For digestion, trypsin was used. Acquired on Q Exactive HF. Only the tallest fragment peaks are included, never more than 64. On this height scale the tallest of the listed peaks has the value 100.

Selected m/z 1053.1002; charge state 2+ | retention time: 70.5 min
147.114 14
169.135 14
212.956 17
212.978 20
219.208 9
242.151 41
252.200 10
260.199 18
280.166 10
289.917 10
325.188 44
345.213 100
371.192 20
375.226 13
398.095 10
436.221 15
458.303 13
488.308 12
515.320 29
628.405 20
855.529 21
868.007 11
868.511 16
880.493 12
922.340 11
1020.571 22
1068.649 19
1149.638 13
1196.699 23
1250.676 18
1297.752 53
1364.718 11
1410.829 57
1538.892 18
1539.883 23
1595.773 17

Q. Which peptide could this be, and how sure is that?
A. LQEPVQLTQNVQVLGLPTK (confidence 99%)

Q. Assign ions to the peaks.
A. 147.114 (y1) | 242.151 (b2) | 325.188 (internal-PVQ) | 345.213 (y3) | 371.192 (b3) | 458.303 (y4) | 515.320 (y5) | 628.405 (y6) | 855.529 (y8) | 868.007 (y16^2) | 868.511 (y16^2 M+1) | 1068.649 (y10) | 1196.699 (y11) | 1250.676 (b11) | 1297.752 (y12) | 1410.829 (y13) | 1538.892 (y14) | 1539.883 (y14 M+1)